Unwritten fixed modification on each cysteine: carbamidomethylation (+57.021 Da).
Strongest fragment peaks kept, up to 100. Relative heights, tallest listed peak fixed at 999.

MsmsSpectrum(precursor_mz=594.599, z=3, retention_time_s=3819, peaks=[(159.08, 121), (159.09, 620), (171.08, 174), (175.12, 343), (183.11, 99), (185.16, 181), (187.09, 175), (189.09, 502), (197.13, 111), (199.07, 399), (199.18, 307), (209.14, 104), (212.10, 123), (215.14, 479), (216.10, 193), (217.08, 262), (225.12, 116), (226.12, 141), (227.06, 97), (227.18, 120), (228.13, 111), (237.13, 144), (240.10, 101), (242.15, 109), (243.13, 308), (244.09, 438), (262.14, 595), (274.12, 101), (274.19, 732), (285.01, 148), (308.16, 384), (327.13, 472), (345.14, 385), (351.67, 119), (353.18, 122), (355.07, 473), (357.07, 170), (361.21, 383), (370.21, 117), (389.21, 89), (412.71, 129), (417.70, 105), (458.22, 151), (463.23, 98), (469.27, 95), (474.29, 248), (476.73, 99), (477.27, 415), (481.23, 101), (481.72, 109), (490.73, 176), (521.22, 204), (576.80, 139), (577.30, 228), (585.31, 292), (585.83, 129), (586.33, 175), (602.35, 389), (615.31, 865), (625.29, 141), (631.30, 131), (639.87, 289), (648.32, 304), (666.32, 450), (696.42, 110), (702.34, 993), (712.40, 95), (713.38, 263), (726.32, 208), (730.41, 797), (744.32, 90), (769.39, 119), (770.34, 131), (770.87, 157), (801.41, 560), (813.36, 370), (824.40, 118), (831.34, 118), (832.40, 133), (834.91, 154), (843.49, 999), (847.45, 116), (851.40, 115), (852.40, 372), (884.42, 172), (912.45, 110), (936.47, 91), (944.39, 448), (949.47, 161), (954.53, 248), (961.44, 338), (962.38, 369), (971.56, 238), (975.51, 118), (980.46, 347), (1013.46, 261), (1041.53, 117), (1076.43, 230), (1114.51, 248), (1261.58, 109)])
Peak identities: 215.14 a(2), 243.13 b(2), 1013.46 y(9), 1114.51 y(10), 521.22 b(4), 884.42 y(8), 631.30 y(11)^2, 770.34 y(13)^2, 769.39 y(7), 225.12 b(2)-H2O, 1261.58 y(11)
Possible identities: {"LEYDFTEDGEHVEAK": "90%"}
Modifications: none; Formula: C78H112N18O30; Monoisotopic mass: 1780.7792 Da; Explained intensity: 9%; Species: Cricetulus griseus; Precursor neutral mass: 1780.775 Da; Order not fixed by the main ion series: L1-E2, Y3-D4, G9-K15

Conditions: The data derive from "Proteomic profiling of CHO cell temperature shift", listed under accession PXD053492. Species: Cricetulus griseus. Conditions of this sample: strain: CHO-K1 (monoclonal antibody producing); material: cells; medium: SFM-II; treatment: temperature shift to 31 °C. The proteins underwent trypsin digestion. Spectra were acquired by HCD fragmentation; the instrument was Orbitrap Eclipse.